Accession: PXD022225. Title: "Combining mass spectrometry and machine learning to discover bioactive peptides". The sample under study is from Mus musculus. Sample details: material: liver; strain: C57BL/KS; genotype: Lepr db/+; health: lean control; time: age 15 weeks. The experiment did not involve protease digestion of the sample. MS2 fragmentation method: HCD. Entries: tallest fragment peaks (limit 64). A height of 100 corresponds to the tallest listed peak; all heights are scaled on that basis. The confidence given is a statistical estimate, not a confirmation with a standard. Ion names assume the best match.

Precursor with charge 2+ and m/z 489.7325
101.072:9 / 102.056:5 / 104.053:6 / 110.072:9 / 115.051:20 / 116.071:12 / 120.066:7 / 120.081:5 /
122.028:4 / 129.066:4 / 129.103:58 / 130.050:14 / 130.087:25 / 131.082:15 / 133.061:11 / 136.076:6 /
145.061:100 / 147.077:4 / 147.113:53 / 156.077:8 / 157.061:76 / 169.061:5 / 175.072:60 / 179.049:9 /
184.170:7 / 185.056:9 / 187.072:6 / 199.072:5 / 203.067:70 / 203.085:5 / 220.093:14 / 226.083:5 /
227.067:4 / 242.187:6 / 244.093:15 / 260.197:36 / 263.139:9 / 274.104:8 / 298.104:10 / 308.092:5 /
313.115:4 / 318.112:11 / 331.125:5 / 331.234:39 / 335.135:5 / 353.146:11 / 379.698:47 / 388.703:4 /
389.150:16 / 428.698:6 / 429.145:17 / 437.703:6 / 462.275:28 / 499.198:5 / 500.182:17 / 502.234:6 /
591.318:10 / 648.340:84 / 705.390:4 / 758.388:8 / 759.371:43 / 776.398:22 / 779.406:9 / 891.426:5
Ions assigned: {"101.072": "immonium Q", "102.056": "immonium E", "104.053": "immonium M", "129.103": "y1-H2O+", "130.087": "y1-NH3+", "147.113": "y1+", "169.061": "int GE-H2O", "175.072": "a2+", "185.056": "b2-H2O+", "187.072": "int GE", "203.067": "b2+", "203.085": "int MA", "242.187": "y2-H2O+", "244.093": "int DQ", "260.197": "y2+", "313.115": "b3-H2O+", "318.112": "int GEM", "331.125": "b3+", "331.234": "y3+", "379.698": "y7-H2O++", "388.703": "y7++", "389.150": "int GEMA", "437.703": "y8-NH3++", "462.275": "y4+", "591.318": "y5+", "648.340": "y6+", "758.388": "y7-H2O+", "759.371": "y7-NH3+", "776.398": "y7+", "891.426": "y8+"}
First choice: SDQGEMALK [0.99]
Formula: C39H67N11O16S
Calculated mass: 977.4488 Da
Precursor mass error: +1.7 ppm
Matched intensity: 61%
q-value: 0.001
Organism: Mus musculus
Precursor neutral mass: 977.450 Da